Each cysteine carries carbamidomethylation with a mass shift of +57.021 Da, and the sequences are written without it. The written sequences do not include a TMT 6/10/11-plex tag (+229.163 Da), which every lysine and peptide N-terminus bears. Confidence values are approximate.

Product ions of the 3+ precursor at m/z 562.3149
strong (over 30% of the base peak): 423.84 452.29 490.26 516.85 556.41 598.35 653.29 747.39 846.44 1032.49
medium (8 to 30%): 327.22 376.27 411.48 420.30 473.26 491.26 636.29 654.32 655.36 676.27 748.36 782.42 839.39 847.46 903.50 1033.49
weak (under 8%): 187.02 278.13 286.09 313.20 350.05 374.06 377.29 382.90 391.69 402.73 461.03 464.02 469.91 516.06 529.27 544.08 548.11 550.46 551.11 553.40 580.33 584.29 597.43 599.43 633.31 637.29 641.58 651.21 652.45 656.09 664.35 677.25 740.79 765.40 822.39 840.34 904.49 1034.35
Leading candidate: ALDFAVGEYNK [99%]
Modifications: only the fixed ones
Bonds covered: 8 of 10
Source protein: Cystatin-C (CST3, P01034)
Location: 52-62
Organism: Homo sapiens
Measured neutral mass: 1683.923 Da
Stretches of unproven order: A1-D3
Peaks accounted for: y(1)+ 376.27, y(2)+ 490.26, y(3)+ 653.29, y(3)++ 327.22, y(4)+ 782.42, y(4)++ 391.69, y(5)+ 839.39, y(5)++ 420.30, y(6)++ 469.91, b(3)+ 529.27, b(4)+ 676.27, b(5)+ 747.39, b(6)+ 846.44, b(6)++ 423.84, b(7)+ 903.50, b(7)++ 452.29, b(8)+ 1032.49, b(8)++ 516.85, b(9)++ 598.35, b(10)++ 655.36, y(2)-NH3+ 473.26, y(4)-NH3+ 765.40, y(5)-NH3+ 822.39, y(9)++ or y(3)-NH3+ 636.29, precursor-H2O+++ 556.41, y(1)+ M+1 377.29, y(2)+ M+1 491.26, y(3)+ M+1 654.32, b(4)+ M+1 677.25, b(5)+ M+1 748.36, y(5)+ M+1 840.34, b(6)+ M+1 847.46, b(7)+ M+1 904.49, b(8)+ M+1 1033.49

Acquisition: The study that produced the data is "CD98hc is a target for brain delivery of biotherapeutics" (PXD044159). Species: Homo sapiens. The protease here was trypsin. The peptide ions were fragmented by CID; the mass spectrometer was Orbitrap Fusion. The fragment scans are low resolution (about ±0.5 m/z).